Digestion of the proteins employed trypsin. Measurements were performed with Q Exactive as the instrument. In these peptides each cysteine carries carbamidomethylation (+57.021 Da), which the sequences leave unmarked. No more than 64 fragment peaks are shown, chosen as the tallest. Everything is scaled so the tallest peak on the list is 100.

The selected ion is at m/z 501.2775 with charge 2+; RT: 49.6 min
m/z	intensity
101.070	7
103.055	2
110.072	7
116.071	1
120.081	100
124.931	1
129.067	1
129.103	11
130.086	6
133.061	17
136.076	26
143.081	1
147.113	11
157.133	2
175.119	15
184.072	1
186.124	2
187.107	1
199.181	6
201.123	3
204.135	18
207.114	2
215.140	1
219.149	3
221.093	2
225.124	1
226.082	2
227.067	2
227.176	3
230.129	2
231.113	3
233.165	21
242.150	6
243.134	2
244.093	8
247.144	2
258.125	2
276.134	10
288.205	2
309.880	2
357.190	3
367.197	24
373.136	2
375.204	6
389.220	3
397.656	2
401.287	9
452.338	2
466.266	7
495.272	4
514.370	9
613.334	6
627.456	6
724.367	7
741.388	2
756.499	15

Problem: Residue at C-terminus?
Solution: Lysine [K].

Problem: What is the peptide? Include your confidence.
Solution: {"FLQFVYGK": "99%"}

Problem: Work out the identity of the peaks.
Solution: immonium Q at 101.070 | immonium F at 120.081 | y1-H2O at 129.103 | y1-NH3 at 130.086 | immonium Y at 136.076 | y1 at 147.113 | y2-H2O at 186.124 | y2-NH3 at 187.107 | y2 at 204.135 | int. FV-CO at 219.149 | int. YG at 221.093 | y4-NH3^2 at 225.124 | a2 at 233.165 | int. LQ at 242.150 | int. FV at 247.144 | int. QF at 276.134 | y3 at 367.197 | int. QFV at 375.204 | b3 at 389.220 | y4 at 466.266 | y5 at 613.334 | y6-NH3 at 724.367 | y6 at 741.388

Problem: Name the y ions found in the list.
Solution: y1, y2, y3, y4, y5 and y6.

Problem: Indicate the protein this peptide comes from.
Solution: Serine phosphatase RsbU (TPE_0010, S5ZWT8, Treponema pedis), residues 75 to 82.

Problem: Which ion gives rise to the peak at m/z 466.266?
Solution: For m/z 466.266, the assignment is y4: the last 4 residues (VYGK), charge 1+.